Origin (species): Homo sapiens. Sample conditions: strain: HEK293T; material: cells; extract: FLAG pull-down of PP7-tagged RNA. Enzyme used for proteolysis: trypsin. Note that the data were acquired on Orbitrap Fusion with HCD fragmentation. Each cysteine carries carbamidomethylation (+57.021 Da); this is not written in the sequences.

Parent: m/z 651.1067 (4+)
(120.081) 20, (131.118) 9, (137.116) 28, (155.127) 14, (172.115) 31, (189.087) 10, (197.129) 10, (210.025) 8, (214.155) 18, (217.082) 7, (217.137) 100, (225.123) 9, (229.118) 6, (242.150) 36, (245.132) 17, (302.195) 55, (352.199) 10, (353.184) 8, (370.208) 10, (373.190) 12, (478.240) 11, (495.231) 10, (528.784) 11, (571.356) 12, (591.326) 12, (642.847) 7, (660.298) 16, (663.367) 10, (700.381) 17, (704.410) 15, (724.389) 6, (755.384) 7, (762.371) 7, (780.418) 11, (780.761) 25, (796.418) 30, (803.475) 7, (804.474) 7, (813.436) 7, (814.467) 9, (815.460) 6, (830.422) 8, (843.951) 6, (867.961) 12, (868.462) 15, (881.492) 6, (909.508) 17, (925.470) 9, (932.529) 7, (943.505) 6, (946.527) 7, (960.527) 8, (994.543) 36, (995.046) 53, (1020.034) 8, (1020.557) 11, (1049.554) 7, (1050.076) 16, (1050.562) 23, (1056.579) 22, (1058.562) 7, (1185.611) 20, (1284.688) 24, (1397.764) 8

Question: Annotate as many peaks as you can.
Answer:
- imm(F), 120.081
- y1-H2O, 137.116
- y1, 155.127
- int LQ-CO, 214.155
- a2, 217.137
- int DI, 229.118
- int LQ, 242.150
- b2, 245.132
- y2, 302.195
- int QIQ, 370.208
- b3, 373.190
- int PEK[+8.0142]D, 478.240
- int K[+8.0142]NED, 495.231
- y8++, 528.784
- int PEK[+8.0142]DI, 591.326
- y10++, 642.847
- y5, 660.298
- y16+++, 663.367
- b12-NH3++, 700.381
- int PEK[+8.0142]DII, 704.410
- y6, 796.418
- y13++, 813.436
- y14++, 881.492
- y7, 909.508
- y16++, 994.543
- y16++ M+1, 995.046
- y17-H2O++, 1049.554
- y17-NH3++, 1050.076
- y8, 1056.579
- y17++, 1058.562
- y9, 1185.611
- y10, 1284.688
- y11, 1397.764

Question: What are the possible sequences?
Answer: MLQIQPEK[+8.0142]DIIVEFIK[+8.0142]NEDFK[+8.0142]
Estimated probability: 99%

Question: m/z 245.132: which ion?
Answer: m/z 245.132 is labelled b2, which refers to the first 2 residues (ML), charge 1+.

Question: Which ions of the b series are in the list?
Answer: b2 and b3.

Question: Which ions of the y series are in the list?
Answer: y1, y2, y5, y6, y7, y8, y9, y10, y11, y13, y14, y16 and y17.

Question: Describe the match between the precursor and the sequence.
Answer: The calculated m/z comes out at 651.1069, for an error of -0.4 ppm.